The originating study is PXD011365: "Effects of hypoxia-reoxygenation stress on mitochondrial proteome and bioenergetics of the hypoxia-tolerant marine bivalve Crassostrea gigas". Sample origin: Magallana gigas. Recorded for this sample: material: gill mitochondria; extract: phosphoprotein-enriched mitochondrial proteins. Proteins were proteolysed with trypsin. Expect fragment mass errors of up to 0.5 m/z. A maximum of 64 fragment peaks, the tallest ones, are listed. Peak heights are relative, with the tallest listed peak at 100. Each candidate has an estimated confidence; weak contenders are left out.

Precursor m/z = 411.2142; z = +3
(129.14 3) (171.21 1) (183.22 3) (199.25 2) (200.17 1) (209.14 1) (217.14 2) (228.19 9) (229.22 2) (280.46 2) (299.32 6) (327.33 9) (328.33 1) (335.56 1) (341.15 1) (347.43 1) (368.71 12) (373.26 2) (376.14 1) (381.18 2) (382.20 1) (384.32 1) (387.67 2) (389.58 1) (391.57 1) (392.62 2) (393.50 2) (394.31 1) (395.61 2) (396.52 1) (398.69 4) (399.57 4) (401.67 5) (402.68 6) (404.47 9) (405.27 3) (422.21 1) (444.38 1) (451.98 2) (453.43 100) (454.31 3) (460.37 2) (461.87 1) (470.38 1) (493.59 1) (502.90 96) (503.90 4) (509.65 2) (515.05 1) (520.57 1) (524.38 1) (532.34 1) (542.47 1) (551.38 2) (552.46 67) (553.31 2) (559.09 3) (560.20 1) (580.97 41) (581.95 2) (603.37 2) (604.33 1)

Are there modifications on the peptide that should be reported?
No reportable modification.

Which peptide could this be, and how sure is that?
  AGVVPDRDSSTK, confident

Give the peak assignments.
228.19 [b3]; 327.33 [b4]; 368.71 [y10+++]; 404.47 [y7++ or y4-H2O]; 453.43 [y8++]; 502.90 [y9++]; 552.46 [y10++]; 580.97 [y11++]

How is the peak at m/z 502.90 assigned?
m/z 502.90 is labelled y9++, which refers to the last 9 residues (VPDRDSSTK), charge 2+.